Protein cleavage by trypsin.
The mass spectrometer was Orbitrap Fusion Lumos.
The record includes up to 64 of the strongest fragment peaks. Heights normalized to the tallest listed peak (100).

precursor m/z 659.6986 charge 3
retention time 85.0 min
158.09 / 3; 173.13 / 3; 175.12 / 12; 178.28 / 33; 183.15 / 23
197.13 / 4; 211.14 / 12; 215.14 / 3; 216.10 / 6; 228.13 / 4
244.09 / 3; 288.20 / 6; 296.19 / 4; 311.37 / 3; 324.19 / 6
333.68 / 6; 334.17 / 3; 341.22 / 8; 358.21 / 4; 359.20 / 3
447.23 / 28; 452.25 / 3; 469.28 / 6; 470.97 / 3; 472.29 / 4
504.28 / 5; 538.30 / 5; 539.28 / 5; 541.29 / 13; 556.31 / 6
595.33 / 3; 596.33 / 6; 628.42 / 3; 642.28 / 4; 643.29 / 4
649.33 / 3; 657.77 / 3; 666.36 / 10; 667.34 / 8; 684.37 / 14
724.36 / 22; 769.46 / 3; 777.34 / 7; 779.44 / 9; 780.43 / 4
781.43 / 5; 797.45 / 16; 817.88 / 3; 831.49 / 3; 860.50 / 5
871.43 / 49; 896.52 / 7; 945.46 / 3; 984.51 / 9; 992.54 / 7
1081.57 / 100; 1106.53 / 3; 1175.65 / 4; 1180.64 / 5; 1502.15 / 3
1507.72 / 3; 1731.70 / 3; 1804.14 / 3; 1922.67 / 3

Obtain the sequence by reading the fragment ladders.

The precursor at m/z 659.6986, charge 3+, has a neutral mass of 1976.074 Da.

We read the y series from the C-terminus, starting from water plus a proton (19.018):
y1 175.12: +156.10 = R
y2 288.20: +113.08 = L/I
y4 504.28: +216.08 = a gap that may be D + T, or E + S (this step gives no order)
y5 667.34: +163.06 = Y
y6 724.36: +57.02 = G
y7 871.43: +147.07 = F
y8 984.51: +113.08 = L/I
y9 1081.57: +97.06 = P
y10 1180.64: +99.07 = V
Subtract the last y ion from the whole peptide (MH+): 796.44 = residues left unassigned

b-ion series, N-terminus onward, starting at 1.007 (a proton):
b 341.22: +340.21 = residues left unassigned
b 469.28: +128.06 = Q
b 556.31: +87.03 = S
b 684.37: +128.06 = Q
b 797.45: +113.08 = L/I
b 896.52: +99.07 = V

So far the sequence reads [340.21 Da]QSQLVPLFGY[216.08 Da]LR, with masses in place of the unread parts. Mass does not tell L from I, so L stands for either.

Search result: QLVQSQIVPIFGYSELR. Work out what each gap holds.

QLV weighs 340.211, for the gap of 340.21.
SE weighs 216.075, for the gap of 216.08.
Its calculated mass is 1976.073 Da, and the precursor gives 1976.074.

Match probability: 99%
Annotated peaks:
y1 +R	175.12
y2 +L	288.20
y4 +SE	504.28
y5 +Y	667.34
y5^2	334.17
y6 +G	724.36
y7 +F	871.43
y8 +I	984.51
y9 +P	1081.57
y9^2	541.29
y10 +V	1180.64
b3 +QLV	341.22
b4 +Q	469.28
b5 +S	556.31
b6 +Q	684.37
b7 +I	797.45
b8 +V	896.52
y1-NH3	158.09
y5-H2O	649.33
b3-NH3	324.19
b4-NH3	452.25
b5-H2O	538.30
b5-NH3	539.28
b6-H2O	666.36
b7-H2O	779.44
b7-NH3	780.43
a7	769.46
int(PI-CO)	183.15
int(VP)	197.13
int(PI)	211.14
int(QS)	216.10
int(VQ)	228.13
int(PIF)	358.21